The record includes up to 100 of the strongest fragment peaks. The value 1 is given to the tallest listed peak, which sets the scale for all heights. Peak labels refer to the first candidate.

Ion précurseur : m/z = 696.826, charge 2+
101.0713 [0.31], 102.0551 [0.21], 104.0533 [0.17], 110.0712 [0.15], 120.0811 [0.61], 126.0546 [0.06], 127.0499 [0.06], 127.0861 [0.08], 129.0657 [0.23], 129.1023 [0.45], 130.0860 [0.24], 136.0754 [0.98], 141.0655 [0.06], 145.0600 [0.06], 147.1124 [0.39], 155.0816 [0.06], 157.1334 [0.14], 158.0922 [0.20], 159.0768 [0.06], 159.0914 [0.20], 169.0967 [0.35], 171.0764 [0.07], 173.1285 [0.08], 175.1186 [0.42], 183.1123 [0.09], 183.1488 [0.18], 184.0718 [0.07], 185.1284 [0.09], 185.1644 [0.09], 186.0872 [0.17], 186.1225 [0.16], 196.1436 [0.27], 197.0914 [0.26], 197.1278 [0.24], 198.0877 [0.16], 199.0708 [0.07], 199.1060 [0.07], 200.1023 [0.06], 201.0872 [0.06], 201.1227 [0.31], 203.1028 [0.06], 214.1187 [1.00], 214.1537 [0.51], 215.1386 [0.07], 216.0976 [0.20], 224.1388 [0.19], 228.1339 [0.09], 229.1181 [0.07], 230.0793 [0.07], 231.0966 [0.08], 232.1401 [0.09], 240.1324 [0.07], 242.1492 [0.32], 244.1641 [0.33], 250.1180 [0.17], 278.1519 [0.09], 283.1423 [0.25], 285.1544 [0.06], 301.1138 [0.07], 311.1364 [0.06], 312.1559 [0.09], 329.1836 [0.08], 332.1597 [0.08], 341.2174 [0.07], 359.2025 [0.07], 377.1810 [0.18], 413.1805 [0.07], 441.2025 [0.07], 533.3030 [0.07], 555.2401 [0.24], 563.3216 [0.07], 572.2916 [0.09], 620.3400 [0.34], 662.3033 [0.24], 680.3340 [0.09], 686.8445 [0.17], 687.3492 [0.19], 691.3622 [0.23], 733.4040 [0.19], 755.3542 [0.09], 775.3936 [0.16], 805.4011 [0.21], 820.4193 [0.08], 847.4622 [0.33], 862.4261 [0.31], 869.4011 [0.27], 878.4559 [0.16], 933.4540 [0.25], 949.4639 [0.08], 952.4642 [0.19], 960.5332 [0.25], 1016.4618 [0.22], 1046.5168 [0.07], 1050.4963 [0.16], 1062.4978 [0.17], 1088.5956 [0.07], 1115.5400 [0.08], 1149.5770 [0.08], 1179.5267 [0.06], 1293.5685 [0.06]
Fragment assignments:
| m/z | ion |
|---|---|
| 147.1124 | y1+ |
| 555.2401 | y5+ |
| 755.3542 | y7+ |
| 869.4011 | y8+ |
| 1016.4618 | y9+ |
| 1179.5267 | y10+ |
| 1293.5685 | y11+ |
| 214.1187 | b2+ |
| 377.1810 | b3+ |
| 129.1023 | y1-H2O+ |
| 130.0860 | y1-NH3+ |
| 691.3622 | y7-CH4SO+ |
| 805.4011 | y8-CH4SO+ |
| 952.4642 | y9-CH4SO+ |
| 197.0914 | b2-NH3+ |
| 186.1225 | a2+ |
| 104.0533 | immonium M |
| 120.0811 | immonium F |
| 136.0754 | immonium Y |
Rank 1: VNYFNSLSM(ox)SSK - firm, 99%
Mods: oxidation on M9; Chemical formula: C60H93N15O21S; Monoisotopic mass: 1391.6391 Da; Bonds covered: 7 of 11; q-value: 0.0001; Protein: Acetohydroxy-acid reductoisomerase (PANT1444_LOCUS11805, A0A7S0ERF5); Position in protein: 4-15; Observed mass: 1391.637 Da; Residues whose order the peaks leave open: S6-L7, S8-S11

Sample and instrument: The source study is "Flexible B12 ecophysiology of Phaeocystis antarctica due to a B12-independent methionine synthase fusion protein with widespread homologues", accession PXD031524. Sample origin: Phaeocystis antarctica. The study examines how the Antarctic haptophyte Phaeocystis antarctica responds to a matrix of iron and vitamin B12 conditions, testing whether it requires B12. Cultures were analysed by label-free shotgun proteomics with proteogenomics, which detected a B12-independent methionine synthase fusion protein (MetE-fusion). Peptides were generated by digestion with trypsin. Instrument: Q Exactive.